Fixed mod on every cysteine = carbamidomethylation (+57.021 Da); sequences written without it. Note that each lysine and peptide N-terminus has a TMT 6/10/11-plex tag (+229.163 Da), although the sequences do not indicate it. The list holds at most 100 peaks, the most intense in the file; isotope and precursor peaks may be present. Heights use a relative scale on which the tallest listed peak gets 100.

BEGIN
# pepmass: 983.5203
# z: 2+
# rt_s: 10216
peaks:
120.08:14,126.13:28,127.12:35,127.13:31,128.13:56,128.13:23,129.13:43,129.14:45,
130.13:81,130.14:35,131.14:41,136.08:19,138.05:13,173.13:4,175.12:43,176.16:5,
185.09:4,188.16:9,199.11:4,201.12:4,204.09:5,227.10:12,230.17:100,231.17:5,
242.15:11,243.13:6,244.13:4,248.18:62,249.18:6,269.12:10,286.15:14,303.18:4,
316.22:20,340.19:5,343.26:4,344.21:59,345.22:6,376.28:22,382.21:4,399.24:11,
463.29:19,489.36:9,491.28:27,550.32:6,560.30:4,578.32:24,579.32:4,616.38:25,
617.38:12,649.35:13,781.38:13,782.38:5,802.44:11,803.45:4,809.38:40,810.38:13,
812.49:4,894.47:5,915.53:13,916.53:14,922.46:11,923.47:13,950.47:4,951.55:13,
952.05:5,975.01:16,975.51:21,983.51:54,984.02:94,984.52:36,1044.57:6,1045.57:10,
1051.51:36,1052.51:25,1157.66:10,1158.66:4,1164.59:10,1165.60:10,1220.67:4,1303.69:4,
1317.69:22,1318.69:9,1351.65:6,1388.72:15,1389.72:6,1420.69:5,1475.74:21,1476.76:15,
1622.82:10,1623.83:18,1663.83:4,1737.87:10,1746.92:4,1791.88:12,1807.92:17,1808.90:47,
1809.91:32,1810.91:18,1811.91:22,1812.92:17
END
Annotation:
- 175.12: y1 +R
- 303.18: y2 +Q
- 616.38: y5 +SLL
- 802.44: y7 +GE
- 915.53: y8 +L
- 1044.57: y9 +E
- 1157.66: y10 +L
- 1317.69: y11 +C
- 1388.72: y12 +A
- 1475.74: y13 +S
- 1622.82: y14 +F
- 344.21: b1 +N
- 491.28: b2 +F
- 578.32: b3 +S
- 649.35: b4 +A
- 809.38: b5 +C
- 922.46: b6 +L
- 1051.51: b7 +E
- 1164.59: b8 +L
- 286.15: y2-NH3
- 399.24: y3-NH3
- 560.30: b3-H2O
- 316.22: a1
- 463.29: a2
- 550.32: a3
- 781.38: a5
- 894.47: a6
- 975.01: precursor-NH3++
- 983.51: precursor++
- 173.13: int. SL-CO
- 201.12: int. SL
- 242.15: int. LQ
- 243.13: int. LE
- 120.08: imm. F
- 230.17: cleaved tag
- 126.13: reporter ion
- 127.12: reporter ion
- 127.13: reporter ion
- 128.13: reporter ion
- 128.13: reporter ion
- 129.13: reporter ion
- 129.14: reporter ion
- 130.13: reporter ion
- 130.14: reporter ion
- 131.14: reporter ion
- 231.17: cleaved tag isotope
- 345.22: b1 isotope
- 579.32: b3 isotope
- 617.38: y5 isotope
- 782.38: a5 isotope
- 803.45: y7 isotope
- 810.38: b5 isotope
- 916.53: y8 isotope
- 975.51: precursor-NH3++ isotope
- 984.02: precursor++ isotope
- 984.52: precursor++ 2nd isotope
- 1052.51: b7 isotope
- 1158.66: y10 isotope
- 1165.60: b8 isotope
- 1318.69: y11 isotope
- 1389.72: y12 isotope
- 1476.76: y13 isotope
- 1623.83: y14 isotope
Rank 1: NFSACLELGESLLQR
Reliability: very high, 99%
Other candidates: nothing close
PTMs: only the fixed ones | Formula: C82[13C]4H141N22[15N]O27S | Theoretical neutral mass: 1965.0193 Da | Explained intensity: 76% | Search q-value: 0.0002 | From protein: Spectrin beta chain, erythrocytic (SPTB, P11277)

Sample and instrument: In terms of species, the sample is from Homo sapiens. enzyme=trypsin. Instrument used: Q Exactive. Fragmentation used: HCD.